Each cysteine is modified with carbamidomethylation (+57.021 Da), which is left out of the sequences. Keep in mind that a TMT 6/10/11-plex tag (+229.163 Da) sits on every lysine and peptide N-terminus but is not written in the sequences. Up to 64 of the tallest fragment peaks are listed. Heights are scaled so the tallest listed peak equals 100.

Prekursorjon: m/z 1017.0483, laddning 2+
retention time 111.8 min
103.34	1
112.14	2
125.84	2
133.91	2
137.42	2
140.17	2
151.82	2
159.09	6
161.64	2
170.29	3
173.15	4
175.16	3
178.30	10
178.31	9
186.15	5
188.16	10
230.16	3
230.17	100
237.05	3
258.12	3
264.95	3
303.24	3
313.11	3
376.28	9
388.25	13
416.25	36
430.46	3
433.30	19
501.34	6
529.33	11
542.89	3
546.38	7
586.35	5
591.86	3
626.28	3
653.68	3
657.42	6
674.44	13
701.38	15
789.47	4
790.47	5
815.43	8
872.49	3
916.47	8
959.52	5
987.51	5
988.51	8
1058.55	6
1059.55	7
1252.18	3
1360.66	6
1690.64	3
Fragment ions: {"y1 +K": 376.28, "y2 +G": 433.30, "y3 +L": 546.38, "y4 +Q": 674.44, "y5 +D": 789.47, "b1 +W": 416.25, "b2 +L": 529.33, "b3 +G": 586.35, "b4 +D": 701.38, "b5 +N": 815.43, "b6 +T": 916.47, "b7 +A": 987.51, "b8 +A": 1058.55, "y4-NH3": 657.42, "a1": 388.25, "a2": 501.34, "a7": 959.52, "int(AW)": 258.12, "W immonium": 159.09, "whole tag": 230.17, "b8 isotope": 1059.55}
Likeliest peptide: WLGDNTAAWDQLGK (secure)
Modified residues: only the fixed ones
Elemental formula: C87[13C]8H143N21[15N]2O26
Calculated mass: 2032.0784 Da
Intensity explained: 71%
Bond coverage: 13 of 13
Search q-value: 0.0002
Observed mass: 2032.082 Da
Specificity: one end was not made by the enzyme
Stretches of unproven order: none

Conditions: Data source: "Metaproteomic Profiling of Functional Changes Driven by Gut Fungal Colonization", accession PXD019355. Sample source (organism): Mus musculus. Proteolysis was carried out with trypsin. Instrument used: Orbitrap Fusion Lumos. Fragmentation used: HCD.